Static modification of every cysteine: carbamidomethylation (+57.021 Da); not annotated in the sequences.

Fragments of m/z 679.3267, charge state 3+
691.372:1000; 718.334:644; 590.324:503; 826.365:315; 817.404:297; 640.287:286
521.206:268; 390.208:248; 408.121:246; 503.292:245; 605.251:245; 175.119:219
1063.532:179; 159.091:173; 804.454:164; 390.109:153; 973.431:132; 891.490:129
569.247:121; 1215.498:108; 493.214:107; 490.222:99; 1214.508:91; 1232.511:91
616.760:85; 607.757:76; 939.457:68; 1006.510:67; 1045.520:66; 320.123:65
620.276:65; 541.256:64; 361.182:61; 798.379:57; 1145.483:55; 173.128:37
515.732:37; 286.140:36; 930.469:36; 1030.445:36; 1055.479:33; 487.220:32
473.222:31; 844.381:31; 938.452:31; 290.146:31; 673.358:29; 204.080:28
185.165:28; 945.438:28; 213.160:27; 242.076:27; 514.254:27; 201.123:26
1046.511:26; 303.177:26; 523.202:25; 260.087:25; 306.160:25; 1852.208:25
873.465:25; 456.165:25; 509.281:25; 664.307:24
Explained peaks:
159.091 → immonium W
173.128 → int SL-CO
175.119 → y(1)
201.123 → int SL
204.080 → a(2)
242.076 → int GDS-H2O
260.087 → int GDS
303.177 → y(2)
320.123 → int FGD
390.208 → y(3)
456.165 → b(4)
487.220 → b(8)++
503.292 → y(4)
515.732 → b(9)++
541.256 → a(5)
569.247 → b(5)
590.324 → y(5)
607.757 → b(11)-H2O++
616.760 → b(11)++
640.287 → b(6)
673.358 → y(6)-H2O
691.372 → y(6)
804.454 → y(7)
826.365 → b(7)
891.490 → y(8)
945.438 → a(8)
973.431 → b(8)
1006.510 → y(9)
1030.445 → b(9)
1045.520 → y(10)-H2O
1046.511 → y(10)-NH3
1063.532 → y(10)
1145.483 → b(10)
1214.508 → b(11)-H2O
1232.511 → b(11)
Candidate: CASHLAWFGDSLTSLSQR
Estimated confidence: very high, 99%
PTMs: only the fixed ones
Calculated monoisotopic mass: 2034.9582 Da
Error: +0.1 ppm
Share of listed intensity explained: 62%
Observed mass: 2034.958 Da
Order not shown by the fragments: C1-H4

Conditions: Species: Homo sapiens. The fragments were produced by HCD.